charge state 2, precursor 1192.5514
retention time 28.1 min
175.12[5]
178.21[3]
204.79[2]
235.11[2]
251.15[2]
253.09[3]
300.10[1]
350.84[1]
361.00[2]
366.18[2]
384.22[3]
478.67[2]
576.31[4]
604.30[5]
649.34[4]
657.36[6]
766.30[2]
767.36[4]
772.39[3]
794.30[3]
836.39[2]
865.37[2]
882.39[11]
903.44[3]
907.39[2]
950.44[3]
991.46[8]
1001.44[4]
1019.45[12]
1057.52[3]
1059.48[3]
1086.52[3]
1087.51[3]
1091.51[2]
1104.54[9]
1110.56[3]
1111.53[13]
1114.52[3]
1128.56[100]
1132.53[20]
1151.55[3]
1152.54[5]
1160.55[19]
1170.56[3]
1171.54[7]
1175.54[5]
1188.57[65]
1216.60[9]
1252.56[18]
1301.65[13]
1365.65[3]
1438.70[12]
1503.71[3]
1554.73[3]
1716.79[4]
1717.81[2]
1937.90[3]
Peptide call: unknown
Observed mass: 2383.088 Da

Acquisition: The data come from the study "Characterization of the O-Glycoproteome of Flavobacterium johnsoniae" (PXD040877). In terms of species, the sample is from Flavobacterium johnsoniae UW101. Recorded for this sample: strain: UW101; material: soluble fraction; extract: SDS-PAGE gel bands, trypsin digest. Cleaved with trypsin. Source instrument: Orbitrap Fusion Lumos.